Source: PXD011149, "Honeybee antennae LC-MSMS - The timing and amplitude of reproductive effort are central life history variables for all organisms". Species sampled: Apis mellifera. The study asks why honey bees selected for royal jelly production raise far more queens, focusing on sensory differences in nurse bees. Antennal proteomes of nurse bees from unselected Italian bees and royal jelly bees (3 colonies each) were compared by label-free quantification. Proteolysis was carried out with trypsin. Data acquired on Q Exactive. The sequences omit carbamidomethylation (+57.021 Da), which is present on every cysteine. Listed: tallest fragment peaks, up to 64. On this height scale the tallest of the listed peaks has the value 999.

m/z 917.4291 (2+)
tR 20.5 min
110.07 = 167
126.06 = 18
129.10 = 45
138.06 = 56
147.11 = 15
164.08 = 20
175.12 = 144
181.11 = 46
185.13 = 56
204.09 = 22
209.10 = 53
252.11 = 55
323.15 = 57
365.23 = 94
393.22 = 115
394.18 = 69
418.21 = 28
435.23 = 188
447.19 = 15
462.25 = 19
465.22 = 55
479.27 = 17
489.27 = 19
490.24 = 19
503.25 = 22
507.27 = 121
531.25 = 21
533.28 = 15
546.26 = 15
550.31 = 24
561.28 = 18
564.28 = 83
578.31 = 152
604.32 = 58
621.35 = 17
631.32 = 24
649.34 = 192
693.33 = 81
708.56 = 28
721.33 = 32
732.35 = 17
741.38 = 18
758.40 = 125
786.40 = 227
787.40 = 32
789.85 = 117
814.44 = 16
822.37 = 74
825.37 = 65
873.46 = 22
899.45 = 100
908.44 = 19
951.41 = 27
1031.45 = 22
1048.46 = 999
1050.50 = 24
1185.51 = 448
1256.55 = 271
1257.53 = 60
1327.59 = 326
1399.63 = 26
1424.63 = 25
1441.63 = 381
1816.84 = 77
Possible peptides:
1) ALAHNAAHPEEEEPYR (confidence 0.99)
PTMs: none | Chemical formula: C79H116N24O27 | Error: -0.3 ppm | Bond coverage: 13 of 15 | Precursor neutral mass: 1832.844 Da
Ion assignments: 110.07 [imm H], 175.12 [y1], 181.11 [internal-AH-CO], 185.13 [b2], 209.10 [internal-AH], 252.11 [internal-HN], 323.15 [internal-AHN], 365.23 [a4], 393.22 [b4], 394.18 [internal-AHNA], 418.21 [y3-NH3], 435.23 [y3], 479.27 [a5], 490.24 [b5-NH3], 507.27 [b5], 546.26 [y4-H2O], 550.31 [a6], 561.28 [b6-NH3], 564.28 [y4], 578.31 [b6], 621.35 [a7], 649.34 [b7], 693.33 [y5], 721.33 [y12^2+], 758.40 [a8], 786.40 [b8], 789.85 [y13^2+], 822.37 [y6], 825.37 [y14^2+], 908.44 [parent-H2O^2+], 951.41 [y7], 1048.46 [y8], 1185.51 [y9], 1256.55 [y10], 1327.59 [y11], 1399.63 [b13], 1441.63 [y12]